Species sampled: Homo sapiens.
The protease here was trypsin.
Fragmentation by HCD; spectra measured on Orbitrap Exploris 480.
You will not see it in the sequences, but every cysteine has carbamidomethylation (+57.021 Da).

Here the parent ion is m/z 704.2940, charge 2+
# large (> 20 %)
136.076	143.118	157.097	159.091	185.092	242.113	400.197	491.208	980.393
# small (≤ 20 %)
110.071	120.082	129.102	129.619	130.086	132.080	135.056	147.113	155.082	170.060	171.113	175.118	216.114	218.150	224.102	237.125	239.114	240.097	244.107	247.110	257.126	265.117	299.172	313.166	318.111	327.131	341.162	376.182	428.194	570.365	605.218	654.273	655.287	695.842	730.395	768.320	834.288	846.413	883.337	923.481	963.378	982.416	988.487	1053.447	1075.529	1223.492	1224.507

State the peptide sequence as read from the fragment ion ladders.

Precursor: m/z 704.2940; charge: 2+; neutral mass: 1406.573 Da.

Take water plus a proton (19.018) as the start and read the y series from the C-terminus:
y1 147.113: +128.095 = K
y3 376.182: +229.069 = maybe D + N; order not shown
y4 491.208: +115.026 = D
y5 654.273: +163.065 = Y
y6 768.320: +114.047 = N
y7 883.337: +115.017 = D
y8 980.393: +97.056 = P
y10 1223.492: +243.099 = maybe D + Q, or E + N, or G + W; order not shown
Whole peptide (MH+) minus the last y ion: 184.09 = maybe P + S; order not shown

b ladder (N-terminus first), start = proton (1.007):
b2 185.092: +184.085 = maybe P + S; order not shown
b3 242.113: +57.021 = G
b4 428.194: +186.081 = W

The steps fix [184.085 Da]GWPDNYD[229.069 Da]K, where a mass stands for residues that they leave open.

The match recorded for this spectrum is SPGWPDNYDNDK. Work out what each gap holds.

184.085 = SP (calculated 184.085)
229.069 = ND (calculated 229.070)
Whole peptide: calculated 1406.574 Da, measured 1406.573.

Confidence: very strong
Ions assigned: 129.10 (y1-H2O), 130.09 (y1-NH3), 136.08 (imm Y), 147.11 (y1), 155.08 (int. PG), 157.10 (a2), 159.09 (imm W), 185.09 (b2), 216.11 (int. GW-CO), 224.10 (b3-H2O), 242.11 (b3), 244.11 (int. GW), 327.13 (int. PDN), 341.16 (int. PGW), 376.18 (y3), 400.20 (a4), 428.19 (b4), 491.21 (y4), 605.22 (int. PDNYD), 654.27 (y5), 768.32 (y6), 883.34 (y7), 963.38 (y8-NH3), 980.39 (y8), 1223.49 (y10)